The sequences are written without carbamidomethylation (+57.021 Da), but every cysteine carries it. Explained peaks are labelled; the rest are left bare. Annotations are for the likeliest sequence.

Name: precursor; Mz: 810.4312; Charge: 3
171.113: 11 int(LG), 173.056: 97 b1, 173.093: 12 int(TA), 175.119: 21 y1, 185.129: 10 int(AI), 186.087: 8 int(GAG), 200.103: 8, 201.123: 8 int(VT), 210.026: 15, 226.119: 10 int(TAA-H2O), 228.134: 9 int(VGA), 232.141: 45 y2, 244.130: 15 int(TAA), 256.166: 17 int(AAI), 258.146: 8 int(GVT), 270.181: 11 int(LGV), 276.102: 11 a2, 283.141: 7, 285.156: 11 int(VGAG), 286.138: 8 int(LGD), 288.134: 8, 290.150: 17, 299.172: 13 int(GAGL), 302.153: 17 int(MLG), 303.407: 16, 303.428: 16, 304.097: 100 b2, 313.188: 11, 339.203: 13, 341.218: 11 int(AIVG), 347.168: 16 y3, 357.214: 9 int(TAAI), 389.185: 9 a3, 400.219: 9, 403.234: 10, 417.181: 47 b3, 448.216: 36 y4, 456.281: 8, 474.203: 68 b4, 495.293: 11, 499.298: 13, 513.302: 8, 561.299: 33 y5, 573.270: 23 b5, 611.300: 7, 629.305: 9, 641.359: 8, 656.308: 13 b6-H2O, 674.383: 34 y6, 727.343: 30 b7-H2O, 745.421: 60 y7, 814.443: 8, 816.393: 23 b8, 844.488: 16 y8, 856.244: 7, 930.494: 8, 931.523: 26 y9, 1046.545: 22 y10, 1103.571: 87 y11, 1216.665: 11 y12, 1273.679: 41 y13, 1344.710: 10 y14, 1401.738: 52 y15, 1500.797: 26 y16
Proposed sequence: [+43.0058]-EMLGVTAAIVGAGLGDSVALLTDGR
ID confidence: probable, 90%
Also possible: none found
Modifications: carbamylation on the N-terminus | Elemental formula: C103H177N29O36S | Mass error: +3.5 ppm | Share of listed intensity explained: 84% | Bonds covered: 22 of 24 | Protein: Dihydroxy-acid dehydratase (ilvD, A0A0S4KWP5) | Location: 447-471 | Species: Candidatus Nitrospira | Order taken from the database: T6-A8

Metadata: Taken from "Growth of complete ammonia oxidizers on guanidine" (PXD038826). Species: Candidatus Nitrospira inopinata. Cleavage enzyme: trypsin. Instrument and fragmentation method: Q Exactive HF, HCD.